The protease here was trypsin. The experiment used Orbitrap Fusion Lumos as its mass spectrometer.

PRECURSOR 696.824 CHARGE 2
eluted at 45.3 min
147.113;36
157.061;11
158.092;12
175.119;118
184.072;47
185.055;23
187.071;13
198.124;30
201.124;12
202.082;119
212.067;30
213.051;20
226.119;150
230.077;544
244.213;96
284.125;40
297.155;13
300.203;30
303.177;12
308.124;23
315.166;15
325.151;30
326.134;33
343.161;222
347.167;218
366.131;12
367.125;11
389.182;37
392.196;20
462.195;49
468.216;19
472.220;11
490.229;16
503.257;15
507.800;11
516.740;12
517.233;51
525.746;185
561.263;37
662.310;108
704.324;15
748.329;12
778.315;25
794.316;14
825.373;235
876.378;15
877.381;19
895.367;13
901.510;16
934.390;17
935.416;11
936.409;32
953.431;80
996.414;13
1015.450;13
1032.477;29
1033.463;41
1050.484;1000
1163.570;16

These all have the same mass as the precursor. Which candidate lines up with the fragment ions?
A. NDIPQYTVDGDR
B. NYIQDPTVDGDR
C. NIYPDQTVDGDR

A; NDIPQYTVDGDR. Matched b and y ions per candidate: 12 for A, 5 for B and 5 for C.

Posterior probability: 99%
Interpreted peaks: 158.09 y1-NH3, 175.12 y1, 198.12 int(PQ-CO), 201.12 int(TV), 202.08 a2, 212.07 b2-H2O, 213.05 b2-NH3, 226.12 int(PQ), 230.08 b2, 315.17 a3, 325.15 b3-H2O, 326.13 b3-NH3, 343.16 b3, 347.17 y3, 389.18 int(PQY), 462.20 y4, 468.22 y8-H2O^2, 490.23 int(PQYT), 516.74 y9-H2O^2, 517.23 y9-NH3^2, 525.75 y9^2, 561.26 y5, 662.31 y6, 704.32 int(PQYTVD), 825.37 y7, 935.42 y8-H2O, 936.41 y8-NH3, 953.43 y8, 1032.48 y9-H2O, 1033.46 y9-NH3, 1050.48 y9, 1163.57 y10